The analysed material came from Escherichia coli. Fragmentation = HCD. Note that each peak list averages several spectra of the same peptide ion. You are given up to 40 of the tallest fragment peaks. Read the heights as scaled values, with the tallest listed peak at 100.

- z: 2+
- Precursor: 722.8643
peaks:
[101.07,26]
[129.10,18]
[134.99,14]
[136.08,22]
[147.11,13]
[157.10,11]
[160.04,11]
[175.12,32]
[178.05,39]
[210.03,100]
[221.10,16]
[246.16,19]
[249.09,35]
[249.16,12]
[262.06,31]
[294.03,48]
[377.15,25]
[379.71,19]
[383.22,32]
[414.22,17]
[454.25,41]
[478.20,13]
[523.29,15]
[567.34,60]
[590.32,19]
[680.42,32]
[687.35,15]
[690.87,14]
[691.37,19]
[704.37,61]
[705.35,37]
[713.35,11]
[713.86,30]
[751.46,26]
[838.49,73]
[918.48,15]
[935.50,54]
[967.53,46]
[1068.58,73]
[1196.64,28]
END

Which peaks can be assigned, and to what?
mz,ion
175.12,y1 +R
246.16,y2 +A
383.22,y3 +H
454.25,y4 +A
567.34,y5 +L
680.42,y6 +I
751.46,y7 +A
838.49,y8 +S
967.53,y9 +E
1068.58,y10 +T
1196.64,y11 +Q
249.09,b2 +M[+15.9949]T
377.15,b3 +Q
478.20,b4 +T
221.10,a2
690.87,precursor-CH4SO²⁺
713.86,precursor-H2O²⁺
101.07,imm(Q)
691.37,precursor-CH4SO²⁺ iso1

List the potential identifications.
M[+15.9949]TQTESAILAHAR - secure